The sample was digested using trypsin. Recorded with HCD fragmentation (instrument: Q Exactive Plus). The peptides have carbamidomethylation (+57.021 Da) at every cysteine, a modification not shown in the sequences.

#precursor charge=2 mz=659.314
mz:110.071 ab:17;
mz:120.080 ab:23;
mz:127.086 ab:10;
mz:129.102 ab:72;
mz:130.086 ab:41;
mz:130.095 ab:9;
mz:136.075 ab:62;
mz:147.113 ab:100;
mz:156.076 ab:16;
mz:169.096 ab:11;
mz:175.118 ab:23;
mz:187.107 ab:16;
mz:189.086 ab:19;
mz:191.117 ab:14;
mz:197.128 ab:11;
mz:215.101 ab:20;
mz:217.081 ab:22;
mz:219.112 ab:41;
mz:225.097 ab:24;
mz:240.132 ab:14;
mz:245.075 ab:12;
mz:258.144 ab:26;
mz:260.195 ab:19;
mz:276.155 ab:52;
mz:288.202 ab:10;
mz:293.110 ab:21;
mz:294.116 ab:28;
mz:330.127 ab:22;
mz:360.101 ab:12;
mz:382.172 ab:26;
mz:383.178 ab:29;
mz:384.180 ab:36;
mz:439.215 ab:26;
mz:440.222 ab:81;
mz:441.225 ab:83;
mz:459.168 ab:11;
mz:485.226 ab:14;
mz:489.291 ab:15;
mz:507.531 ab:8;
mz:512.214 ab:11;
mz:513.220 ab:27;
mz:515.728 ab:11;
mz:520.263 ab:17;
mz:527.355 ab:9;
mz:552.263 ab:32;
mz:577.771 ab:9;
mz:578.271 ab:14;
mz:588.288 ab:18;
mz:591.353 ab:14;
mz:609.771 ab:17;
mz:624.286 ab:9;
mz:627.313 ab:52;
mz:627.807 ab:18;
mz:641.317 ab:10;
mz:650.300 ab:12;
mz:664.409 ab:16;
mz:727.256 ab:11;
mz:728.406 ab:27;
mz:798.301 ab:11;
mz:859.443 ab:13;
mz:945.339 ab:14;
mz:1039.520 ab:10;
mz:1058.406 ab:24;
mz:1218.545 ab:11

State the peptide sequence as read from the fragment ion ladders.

Precursor m/z 659.314 at 2+ works out to 1316.613 Da neutral mass.

The y series is read from the C-terminus and starts from water plus a proton (19.018):
y1 147.113: +128.095 = K
y2 260.195: +113.082 = L/I
y? 591.353: +331.158 = residues not identified by this step
y? 728.406: +137.053 = H
y? 859.443: +131.037 = M
y? 1218.545: +359.102 = residues not identified by this step
MH+ exceeds the last y ion by 99.08, corresponding to V

b fragments, read from the N-terminus, starting with one proton (1.007):
b2 215.101: +214.094 = a mass that would fit D + V
b3 330.127: +115.026 = D
b4 459.168: +129.041 = E
b6 727.256: +268.088 = a mass that would fit H + M
b7 798.301: +71.045 = A
b8 945.339: +147.038 = M(+15.99)
b9 1058.406: +113.067 = L/I
Spacing between the final b ion and MH+ minus water: 241.20 = residues not identified by this step

b 215.101 plus y 1218.545 differs from the neutral mass plus two protons by 115.02 = D

Calculated mass 1316.610 Da; matched peptide VDDEMHAM[+15.9949]LIK. Caveat: nothing in these steps tells L from I.

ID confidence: high, 99%
Annotated peaks: 110.071 (immonium H); 129.102 (y1-H2O); 130.086 (y1-NH3); 147.113 (y1); 187.107 (a2); 215.101 (b2); 260.195 (y2); 330.127 (b3); 360.101 (int(DDE)); 459.168 (b4); 520.263 (y9-CH4SO^2); 527.355 (y5-CH4SO); 552.263 (y9^2); 577.771 (y10-CH4SO^2); 591.353 (y5); 609.771 (y10^2); 627.313 (precursor-CH4SO^2); 650.300 (precursor-H2O^2); 664.409 (y6-CH4SO); 727.256 (b6); 728.406 (y6); 798.301 (b7); 859.443 (y7); 945.339 (b8); 1039.520 (y9-CH4SO); 1058.406 (b9); 1218.545 (y10)